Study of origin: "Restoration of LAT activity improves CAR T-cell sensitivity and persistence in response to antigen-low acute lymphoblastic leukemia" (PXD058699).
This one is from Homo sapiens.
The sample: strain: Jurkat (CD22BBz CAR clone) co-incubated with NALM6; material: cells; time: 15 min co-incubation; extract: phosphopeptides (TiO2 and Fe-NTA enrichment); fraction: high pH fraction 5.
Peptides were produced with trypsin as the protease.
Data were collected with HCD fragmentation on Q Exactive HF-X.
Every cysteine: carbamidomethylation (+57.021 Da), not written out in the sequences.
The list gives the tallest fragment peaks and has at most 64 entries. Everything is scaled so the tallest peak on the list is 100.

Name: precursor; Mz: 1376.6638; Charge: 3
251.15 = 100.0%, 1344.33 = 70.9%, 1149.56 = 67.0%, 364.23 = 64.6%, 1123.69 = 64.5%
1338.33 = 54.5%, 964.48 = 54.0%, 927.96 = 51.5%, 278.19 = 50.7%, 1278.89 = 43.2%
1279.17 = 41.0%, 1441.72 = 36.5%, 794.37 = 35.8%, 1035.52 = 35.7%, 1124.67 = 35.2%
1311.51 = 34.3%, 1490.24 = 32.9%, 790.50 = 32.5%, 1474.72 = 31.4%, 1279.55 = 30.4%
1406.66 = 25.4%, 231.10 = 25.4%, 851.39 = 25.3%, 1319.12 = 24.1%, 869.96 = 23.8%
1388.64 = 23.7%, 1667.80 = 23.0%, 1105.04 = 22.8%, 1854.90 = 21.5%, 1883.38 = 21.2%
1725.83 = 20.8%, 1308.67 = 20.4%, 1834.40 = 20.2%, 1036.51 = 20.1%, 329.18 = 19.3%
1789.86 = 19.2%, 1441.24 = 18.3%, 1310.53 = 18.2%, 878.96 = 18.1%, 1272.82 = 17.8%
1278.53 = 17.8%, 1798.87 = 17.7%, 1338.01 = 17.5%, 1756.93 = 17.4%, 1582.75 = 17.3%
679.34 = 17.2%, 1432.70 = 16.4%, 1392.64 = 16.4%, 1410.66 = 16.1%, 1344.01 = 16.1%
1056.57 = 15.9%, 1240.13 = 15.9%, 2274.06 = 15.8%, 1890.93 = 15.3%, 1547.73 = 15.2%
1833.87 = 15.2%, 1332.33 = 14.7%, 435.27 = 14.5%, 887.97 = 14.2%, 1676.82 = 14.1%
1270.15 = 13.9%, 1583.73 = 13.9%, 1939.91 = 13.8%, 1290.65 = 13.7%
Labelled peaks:
278.19	y2
790.50	y7
1123.69	y10
1290.65	y11
1854.90	y16
927.96	y16 2+
1105.04	y20 2+
1490.24	y27 2+
1582.75	y29 2+
1667.80	y31 2+
251.15	b2
364.23	b3
435.27	b4
679.34	b6
794.37	b7
851.39	b8
964.48	b9
1035.52	b10
1149.56	b11
1474.72	b14
2274.06	b22
1756.93	y16-H3PO4
878.96	y16-H3PO4 2+
1319.12	y24-NH3 2+
1432.70	y26-H2O 2+
1441.24	y27-H3PO4 2+
1833.87	y35-H3PO4 2+
1410.66	b27-H2O 2+
1344.01	parent-H3PO4 3+
231.10	internal ET
1344.33	parent-H3PO4 3+ isotope
Call: LHIAEDDGIANPLDQETSPASVPNHESS[+79.9663]PHVSQALLPR[+6.0201]
Probability: 0.60
Also possible: LHIAEDDGIANPLDQETSPASVPNHES[+79.9663]SPHVSQALLPR[+6.0201], probability 0.30
Source protein: Zinc finger E-box-binding homeobox 2 (ZEB2, O60315) | Taxon: Homo sapiens | Precursor neutral mass: 4126.970 Da